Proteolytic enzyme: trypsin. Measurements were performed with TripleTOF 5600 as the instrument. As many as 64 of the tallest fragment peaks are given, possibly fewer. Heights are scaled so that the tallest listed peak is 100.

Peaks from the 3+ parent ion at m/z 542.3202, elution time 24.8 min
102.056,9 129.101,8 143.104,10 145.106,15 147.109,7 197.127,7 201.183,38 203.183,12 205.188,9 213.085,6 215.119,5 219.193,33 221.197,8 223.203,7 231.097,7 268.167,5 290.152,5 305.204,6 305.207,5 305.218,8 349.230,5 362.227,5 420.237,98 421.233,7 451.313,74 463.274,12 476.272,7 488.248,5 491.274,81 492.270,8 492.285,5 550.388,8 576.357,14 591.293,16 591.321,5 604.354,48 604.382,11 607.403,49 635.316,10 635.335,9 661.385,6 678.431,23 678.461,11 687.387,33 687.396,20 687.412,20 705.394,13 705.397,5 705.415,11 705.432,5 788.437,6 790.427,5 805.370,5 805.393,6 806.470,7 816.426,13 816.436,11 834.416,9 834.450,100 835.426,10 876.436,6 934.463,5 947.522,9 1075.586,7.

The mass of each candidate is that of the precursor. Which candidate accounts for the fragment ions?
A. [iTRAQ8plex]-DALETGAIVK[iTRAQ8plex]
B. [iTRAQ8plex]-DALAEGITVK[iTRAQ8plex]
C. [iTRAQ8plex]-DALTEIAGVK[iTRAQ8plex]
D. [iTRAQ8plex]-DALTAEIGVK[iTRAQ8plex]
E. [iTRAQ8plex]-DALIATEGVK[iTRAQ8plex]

The peptide is [iTRAQ8plex]-DALTEIAGVK[iTRAQ8plex] (C). b and y ions matched to peaks: 7 for A, 6 for B, 11 for C, 8 for D and 7 for E.

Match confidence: 0.99
Peak assignments: {"y1+": 451.313, "y2+": 550.388, "y3+": 607.403, "y4+": 678.431, "b1+": 420.237, "b2+": 491.274, "b3+": 604.354, "b4+": 705.415, "b5+": 834.450, "b6+": 947.522, "b8+": 1075.586, "b4-H2O+": 687.396, "b5-H2O+": 816.436, "a2+": 463.274, "a3+": 576.357, "TE-H2O internal": 213.085, "TE internal": 231.097, "Imm-E": 102.056, "tag ion": 305.207, "b1+ iso1": 421.233, "b2+ iso1": 492.270, "b2+ iso1": 492.285}
Apparently also in the isolation window: [iTRAQ8plex]-GNDVDAIFNQAR [z=3] - b2+ 476.272, y4+ 488.248, b3+ 591.293, y5+ 635.316, b5+ 805.393, b6+ 876.436, y8+ 934.463